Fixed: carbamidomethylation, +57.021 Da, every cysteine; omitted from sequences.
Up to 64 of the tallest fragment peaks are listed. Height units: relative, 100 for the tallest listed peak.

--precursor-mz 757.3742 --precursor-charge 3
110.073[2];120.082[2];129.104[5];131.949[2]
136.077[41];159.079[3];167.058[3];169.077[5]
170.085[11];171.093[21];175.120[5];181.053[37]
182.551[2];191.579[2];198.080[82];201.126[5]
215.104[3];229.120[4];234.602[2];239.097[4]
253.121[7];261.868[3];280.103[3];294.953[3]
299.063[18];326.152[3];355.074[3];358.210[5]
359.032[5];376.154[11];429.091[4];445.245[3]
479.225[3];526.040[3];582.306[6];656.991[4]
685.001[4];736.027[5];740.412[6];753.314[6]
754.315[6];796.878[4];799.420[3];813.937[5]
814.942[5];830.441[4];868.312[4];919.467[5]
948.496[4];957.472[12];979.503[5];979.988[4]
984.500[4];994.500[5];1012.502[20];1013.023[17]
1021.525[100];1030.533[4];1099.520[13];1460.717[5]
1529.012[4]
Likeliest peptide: [Acetyl]-WKELSKEDLSPAFDHSPNK [fairly high, 90%]
PTMs: acetylation on the N-terminus
Calculated mass: 2269.1015 Da
Precursor error: -0.3 ppm
Intensity explained: 37%
From protein: Tyrosine-protein phosphatase non-receptor type 2 (PTPN2, P17706)
Position in protein: 289-307
Organism: Homo sapiens
Stretches of unproven order: E3-L9, P11-D14, P17-K19
Peaks accounted for:
  358.21 y3
  445.25 y4
  582.31 y5
  1012.50 y9
  1099.52 y10
  957.47 y17++
  1021.53 y18++
  129.10 y1-H2O
  171.09 y3-NH3++
  994.50 y9-H2O
  1013.02 y18-NH3++
  110.07 imm(H)
  120.08 imm(F)

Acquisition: Sample: Homo sapiens. Digestion enzyme: trypsin. Fragmentation used: HCD.